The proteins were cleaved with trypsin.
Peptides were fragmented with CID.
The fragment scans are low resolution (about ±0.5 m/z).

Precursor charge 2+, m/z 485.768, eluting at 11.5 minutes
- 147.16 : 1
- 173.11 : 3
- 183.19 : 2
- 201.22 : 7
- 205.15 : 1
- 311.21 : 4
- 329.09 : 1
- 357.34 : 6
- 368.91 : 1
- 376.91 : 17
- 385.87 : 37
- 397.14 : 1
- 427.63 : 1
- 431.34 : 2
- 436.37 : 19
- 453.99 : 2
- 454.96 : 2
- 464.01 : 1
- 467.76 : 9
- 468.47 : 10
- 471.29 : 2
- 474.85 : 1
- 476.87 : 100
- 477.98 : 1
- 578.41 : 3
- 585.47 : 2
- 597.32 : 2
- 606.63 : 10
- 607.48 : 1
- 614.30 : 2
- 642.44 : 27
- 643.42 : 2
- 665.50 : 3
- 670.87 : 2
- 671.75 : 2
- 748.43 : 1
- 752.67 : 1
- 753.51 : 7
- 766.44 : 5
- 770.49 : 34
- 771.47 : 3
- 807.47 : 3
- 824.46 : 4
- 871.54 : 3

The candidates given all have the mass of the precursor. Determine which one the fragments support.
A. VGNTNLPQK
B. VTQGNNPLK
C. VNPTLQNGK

B: VTQGNNPLK.

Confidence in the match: near certain
What each peak is:
476.87 → precursor-H2O²⁺
385.87 → y7²⁺
770.49 → y7
642.44 → y6
436.37 → y8²⁺
753.51 → y7-NH3
201.22 → b2
357.34 → y3
311.21 → b3-H2O
824.46 → b8
173.11 → a2
807.47 → b8-NH3
771.47 → y7+i
871.54 → y8
597.32 → b6-NH3
614.30 → b6
643.42 → y6+i
471.29 → y4
147.16 → y1